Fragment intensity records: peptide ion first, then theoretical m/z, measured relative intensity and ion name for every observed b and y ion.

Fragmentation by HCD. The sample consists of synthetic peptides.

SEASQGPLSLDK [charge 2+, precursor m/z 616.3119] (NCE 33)
147.113(28) [y1] 217.082(100) [b2] 262.140(20) [y2] 288.119(34) [b3] 375.151(8) [b4] 375.224(13) [y3]
462.256(23) [y4] 672.393(13) [y6] 729.414(39) [y7] 857.473(6) [y8] 944.505(12) [y9] 1015.542(12) [y10]

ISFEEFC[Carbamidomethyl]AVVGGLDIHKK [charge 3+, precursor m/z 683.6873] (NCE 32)
147.113(12) [y1] 201.123(47) [b2] 275.208(20) [y2] 412.267(23) [y3] 525.351(8) [y4] 606.277(8) [b5]
648.858(10) [y12++] 722.392(21) [y13++] 786.914(11) [y14++] 810.483(7) [y7] 851.435(22) [y15++] 867.505(100) [y8]
924.969(31) [y16++] 966.573(67) [y9] 968.485(29) [y17++] 1065.641(28) [y10] 1136.679(11) [y11] 1296.709(8) [y12]

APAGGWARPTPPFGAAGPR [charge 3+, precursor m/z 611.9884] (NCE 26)
169.097(21) [b2] 240.134(8) [b3] 297.156(4) [b4] 354.177(1) [b5] 384.201(2) [b8++] 386.709(1) [y8++]
400.230(1) [y4] 435.235(25) [y9++] 471.267(1) [y5] 483.251(6) [b10++] 528.289(6) [y6] 531.778(2) [b11++]
540.257(2) [b6] 580.304(3) [b12++] 647.854(12) [y13++] 653.838(2) [b13++] 675.357(4) [y7] 717.867(1) [b15++]
740.894(9) [y14++] 767.395(1) [b8] 769.405(17) [y15++] 772.410(11) [y8] 797.916(59) [y16++] 833.434(100) [y17++]
869.463(6) [y9] 881.960(11) [y18++] 965.495(7) [b10] 1067.563(2) [y11]

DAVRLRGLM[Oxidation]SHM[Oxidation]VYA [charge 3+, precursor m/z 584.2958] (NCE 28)
187.071(1) [b2] 253.118(65) [y2] 352.187(3) [y3] 356.217(2) [b6++] 499.222(2) [y4] 514.787(2) [b9++]
558.303(5) [b10++] 626.833(100) [b11++] 700.350(68) [b12++] 749.885(62) [b13++] 831.416(2) [b14++]

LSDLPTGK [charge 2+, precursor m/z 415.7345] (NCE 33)
147.113(12) [y1] 201.123(18) [b2] 204.134(17) [y2] 305.182(8) [y3] 316.150(12) [b3] 402.235(100) [y4]
515.319(34) [y5] 630.346(28) [y6] 717.378(56) [y7]

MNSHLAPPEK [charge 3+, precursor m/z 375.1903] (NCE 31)
147.113(29) [y1] 235.594(1) [b4++] 235.634(8) [y4++] 246.091(2) [b2] 276.155(8) [y2] 292.136(1) [b5++]
327.655(2) [b6++] 373.208(34) [y3] 396.224(21) [y7++] 439.740(10) [y8++] 470.182(9) [b4] 470.261(100) [y4]
496.762(13) [y9++] 541.298(31) [y5] 654.382(16) [y6] 791.441(4) [y7]